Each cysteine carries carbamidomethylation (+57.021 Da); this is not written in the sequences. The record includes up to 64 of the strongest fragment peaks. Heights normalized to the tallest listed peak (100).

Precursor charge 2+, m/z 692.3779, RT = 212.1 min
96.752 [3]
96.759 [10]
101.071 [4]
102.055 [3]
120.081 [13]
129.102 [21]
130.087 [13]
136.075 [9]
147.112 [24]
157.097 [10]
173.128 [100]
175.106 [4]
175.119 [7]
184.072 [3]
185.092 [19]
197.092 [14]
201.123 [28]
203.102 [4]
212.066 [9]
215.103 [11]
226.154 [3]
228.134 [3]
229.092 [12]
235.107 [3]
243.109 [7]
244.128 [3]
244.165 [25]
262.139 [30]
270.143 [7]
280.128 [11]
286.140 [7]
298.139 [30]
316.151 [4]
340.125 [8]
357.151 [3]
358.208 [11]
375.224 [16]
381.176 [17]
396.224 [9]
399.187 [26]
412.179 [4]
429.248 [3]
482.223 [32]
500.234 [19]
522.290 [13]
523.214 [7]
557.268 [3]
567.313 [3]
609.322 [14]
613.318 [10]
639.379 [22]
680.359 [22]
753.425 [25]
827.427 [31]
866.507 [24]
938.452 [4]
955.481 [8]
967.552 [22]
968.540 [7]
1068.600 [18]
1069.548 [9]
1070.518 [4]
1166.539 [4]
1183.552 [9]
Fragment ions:
- 147.112: y1
- 244.165: y2
- 358.208: y3
- 429.248: y4
- 639.379: y6
- 753.425: y7
- 866.507: y8
- 967.552: y9
- 1068.600: y10
- 215.103: b2
- 316.151: b3
- 129.102: y1-18
- 130.087: y1-17
- 226.154: y2-18
- 197.092: b2-18
- 298.139: b3-18
- 399.187: b4-18
- 500.234: b5-18
- 613.318: b6-18
- 396.224: int(NPLA)
Putative IDs:
1) [+42.0106]-ATTTTINPLANPK - 99%
Molecular formula: C60H102N16O21; Monoisotopic mass: 1382.7405 Da; Backbone bonds with an ion: 10 of 12; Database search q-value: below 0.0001; Protein: MYND-type domain-containing protein (TRIADDRAFT_57374, B3RZ96); Neutral mass: 1382.741 Da; Stretches of unproven order: A1-T2, P8-L9
Looks chimeric with: SLNNQFASFIDK, charge 2, m/z 692.35; its peaks: b2 201.123, y2 262.139, y3 375.224, y4 522.290, b5 557.268, y5 609.322, y6 680.359, y7 827.427, y8 955.481

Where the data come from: The biological material was derived from Trichoplax sp. H2. Sample details: material: whole animals. Peptides were produced with trypsin as the protease. The fragmentation method was HCD, and the measurements were made on Q Exactive.